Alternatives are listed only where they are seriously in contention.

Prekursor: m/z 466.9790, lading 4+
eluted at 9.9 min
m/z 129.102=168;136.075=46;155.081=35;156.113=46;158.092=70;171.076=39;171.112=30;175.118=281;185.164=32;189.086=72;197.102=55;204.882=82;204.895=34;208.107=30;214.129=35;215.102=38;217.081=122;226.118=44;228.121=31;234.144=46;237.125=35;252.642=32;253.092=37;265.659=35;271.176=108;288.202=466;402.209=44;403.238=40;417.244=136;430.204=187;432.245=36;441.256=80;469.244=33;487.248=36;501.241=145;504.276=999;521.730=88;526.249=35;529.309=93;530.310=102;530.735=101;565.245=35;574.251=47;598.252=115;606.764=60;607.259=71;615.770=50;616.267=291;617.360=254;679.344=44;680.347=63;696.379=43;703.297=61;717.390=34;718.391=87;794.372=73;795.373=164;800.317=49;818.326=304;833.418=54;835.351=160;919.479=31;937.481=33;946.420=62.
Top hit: GRSEADSDKNSTISELR
Posterior probability: 99%
Monoisotopic mass: 1863.8922 Da
Mass error: -2.9 ppm
Cleavages seen: 14 of 16
Protein: Desmoplakin (Dsp, E9Q557)
Interpreted peaks: [(158.09, "y1-17"), (171.08, "internal ST-18"), (175.12, "y1"), (189.09, "internal ST"), (197.10, "b2-17"), (214.13, "b2"), (217.08, "internal SE"), (252.64, "y4^2"), (271.18, "y2-17"), (288.20, "y2"), (402.21, "a4"), (417.24, "y3"), (430.20, "b4"), (487.25, "y4-17"), (501.24, "b5"), (504.28, "y4"), (521.73, "b10-18^2"), (530.74, "b10^2"), (565.25, "b11-18^2"), (574.25, "b11^2"), (598.25, "b6-18"), (615.77, "b12-18^2"), (616.27, "b6"), (617.36, "y5"), (703.30, "b7"), (800.32, "b8-18"), (818.33, "b8"), (919.48, "y8"), (946.42, "b9")]

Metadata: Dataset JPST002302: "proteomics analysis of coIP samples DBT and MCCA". The sample under study is from Mus musculus. The sample: genotype: wild type; treatment: anti-MCCA antibody pull-down. The peptides result from digestion with trypsin. Instrument: Q Exactive (fragmentation by HCD).